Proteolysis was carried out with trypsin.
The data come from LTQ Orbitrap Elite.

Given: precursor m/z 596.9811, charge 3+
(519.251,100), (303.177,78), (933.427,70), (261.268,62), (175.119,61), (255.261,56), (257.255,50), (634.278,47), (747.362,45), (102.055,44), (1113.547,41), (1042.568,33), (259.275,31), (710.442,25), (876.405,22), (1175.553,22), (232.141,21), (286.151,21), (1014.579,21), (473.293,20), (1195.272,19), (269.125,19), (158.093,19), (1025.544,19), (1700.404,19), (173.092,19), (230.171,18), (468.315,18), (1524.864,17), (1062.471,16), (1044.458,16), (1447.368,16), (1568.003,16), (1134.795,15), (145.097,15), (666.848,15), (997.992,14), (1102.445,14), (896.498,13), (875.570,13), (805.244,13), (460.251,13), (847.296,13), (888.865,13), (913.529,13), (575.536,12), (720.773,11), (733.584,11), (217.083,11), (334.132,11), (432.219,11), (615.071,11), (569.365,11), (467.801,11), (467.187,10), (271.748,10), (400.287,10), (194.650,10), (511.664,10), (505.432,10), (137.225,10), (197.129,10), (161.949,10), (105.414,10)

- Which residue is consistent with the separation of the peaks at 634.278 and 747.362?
  The residue mass of leucine or isoleucine (L/I) is 113.084, which matches the gap of 113.084.

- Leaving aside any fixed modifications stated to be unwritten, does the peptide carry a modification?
  Yes. Present: a TMT 6/10/11-plex tag on the N-terminus.

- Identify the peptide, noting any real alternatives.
  #1 [TMT6plex]-VRELEGELDSEQR (99%)

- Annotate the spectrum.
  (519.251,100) [y4], (303.177,78) [y2], (933.427,70) [y8], (261.268,62) [unassigned], (175.119,61) [y1], (255.261,56) [unassigned], (257.255,50) [unassigned], (634.278,47) [y5], (747.362,45) [y6], (102.055,44) [E immonium], (1113.547,41) [unassigned], (1042.568,33) [b7], (259.275,31) [unassigned], (710.442,25) [b4-NH3], (876.405,22) [y7], (1175.553,22) [y10], (232.141,21) [unassigned], (286.151,21) [y2-NH3], (1014.579,21) [a7], (473.293,20) [unassigned], (1195.272,19) [unassigned], (269.125,19) [unassigned], (158.093,19) [y1-NH3], (1025.544,19) [b7-NH3], (1700.404,19) [unassigned], (173.092,19) [unassigned], (230.171,18) [intact tag], (468.315,18) [b2-NH3], (1524.864,17) [unassigned], (1062.471,16) [y9], (1044.458,16) [y9-H2O], (1447.368,16) [unassigned], (1568.003,16) [unassigned], (1134.795,15) [unassigned], (145.097,15) [unassigned], (666.848,15) [unassigned], (997.992,14) [unassigned], (1102.445,14) [unassigned], (896.498,13) [b6-NH3], (875.570,13) [unassigned], (805.244,13) [unassigned], (460.251,13) [unassigned], (847.296,13) [unassigned], (888.865,13) [unassigned], (913.529,13) [b6], (575.536,12) [unassigned], (720.773,11) [unassigned], (733.584,11) [unassigned], (217.083,11) [internal SE], (334.132,11) [unassigned], (432.219,11) [y3], (615.071,11) [unassigned], (569.365,11) [unassigned], (467.801,11) [unassigned], (467.187,10) [unassigned], (271.748,10) [unassigned], (400.287,10) [unassigned], (194.650,10) [unassigned], (511.664,10) [unassigned], (505.432,10) [unassigned], (137.225,10) [unassigned], (197.129,10) [unassigned], (161.949,10) [unassigned], (105.414,10) [unassigned]